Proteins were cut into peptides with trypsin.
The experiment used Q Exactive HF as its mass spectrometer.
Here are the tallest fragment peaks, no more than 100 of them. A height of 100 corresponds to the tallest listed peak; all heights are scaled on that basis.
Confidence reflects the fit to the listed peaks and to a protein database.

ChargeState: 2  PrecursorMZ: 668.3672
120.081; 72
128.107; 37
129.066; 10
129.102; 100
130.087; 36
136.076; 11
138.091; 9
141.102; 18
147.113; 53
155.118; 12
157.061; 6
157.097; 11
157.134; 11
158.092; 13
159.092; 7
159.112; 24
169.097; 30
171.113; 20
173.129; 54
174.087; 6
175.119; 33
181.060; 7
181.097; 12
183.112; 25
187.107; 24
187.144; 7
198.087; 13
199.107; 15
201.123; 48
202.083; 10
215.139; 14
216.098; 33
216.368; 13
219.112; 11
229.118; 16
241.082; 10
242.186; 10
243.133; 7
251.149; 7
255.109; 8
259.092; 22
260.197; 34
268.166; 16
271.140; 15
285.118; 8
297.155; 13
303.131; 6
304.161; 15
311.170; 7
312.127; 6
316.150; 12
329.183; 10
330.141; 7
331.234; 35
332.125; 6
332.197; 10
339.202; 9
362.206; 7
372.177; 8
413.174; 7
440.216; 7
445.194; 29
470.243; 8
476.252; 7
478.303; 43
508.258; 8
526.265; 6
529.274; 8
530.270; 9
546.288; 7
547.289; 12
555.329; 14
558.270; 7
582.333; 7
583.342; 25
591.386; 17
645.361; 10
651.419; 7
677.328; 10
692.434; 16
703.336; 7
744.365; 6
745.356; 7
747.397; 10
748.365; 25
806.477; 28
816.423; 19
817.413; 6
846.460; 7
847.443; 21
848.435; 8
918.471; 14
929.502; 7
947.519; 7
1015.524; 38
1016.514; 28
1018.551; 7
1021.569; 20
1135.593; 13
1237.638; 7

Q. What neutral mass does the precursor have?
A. 1334.720 Da, i.e. (m/z − 1.00728) × 2.

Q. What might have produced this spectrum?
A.
  VTNSQNTLFAIK, probability 0.99

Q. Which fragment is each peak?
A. F immonium at 120.08; y1-H2O at 129.10; y1-NH3 at 130.09; y1 at 147.11; a2 at 173.13; b2-H2O at 183.11; b2 at 201.12; y2-H2O at 242.19; y2 at 260.20; internal-TNS-H2O at 285.12; b3-H2O at 297.16; internal-TNS at 303.13; internal-NTL-H2O at 311.17; internal-NTL at 329.18; internal-NSQ at 330.14; y3 at 331.23; internal-LFA at 332.20; internal-TLF at 362.21; internal-NTLF at 476.25; y4 at 478.30; y5 at 591.39; y6 at 692.43; y7 at 806.48; y9 at 1021.57

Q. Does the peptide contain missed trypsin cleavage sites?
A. No missed cleavages.